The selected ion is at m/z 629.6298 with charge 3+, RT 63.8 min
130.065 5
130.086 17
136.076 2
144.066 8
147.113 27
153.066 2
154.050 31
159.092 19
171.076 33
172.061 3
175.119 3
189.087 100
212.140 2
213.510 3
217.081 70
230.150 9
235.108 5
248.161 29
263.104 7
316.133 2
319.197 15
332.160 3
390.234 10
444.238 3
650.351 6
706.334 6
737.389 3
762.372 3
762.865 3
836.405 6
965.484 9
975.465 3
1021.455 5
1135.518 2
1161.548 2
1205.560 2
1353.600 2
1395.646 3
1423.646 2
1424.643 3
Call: SEFDWTRPMSPYAATK, confident
Matched intensity: 72%
Bond coverage: 9 of 15
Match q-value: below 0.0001
Marked peaks:
130.086 → y1-NH3
136.076 → Imm-Y
147.113 → y1
159.092 → Imm-W
189.087 → a2
217.081 → b2
230.150 → y2-H2O
235.108 → int(YA)
248.161 → y2
263.104 → int(FD)
316.133 → int(PMS)
319.197 → y3
332.160 → int(PYA)
390.234 → y4
444.238 → int(WTR)
650.351 → y6
737.389 → y7
762.372 → y13^2+
965.484 → y9

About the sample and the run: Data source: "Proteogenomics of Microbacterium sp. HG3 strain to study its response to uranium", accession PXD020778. The sample under study is from Microbacterium sp. Recorded for this sample: strain: HG3. The enzyme used for digestion was trypsin. Mass spectrometer: Q Exactive HF.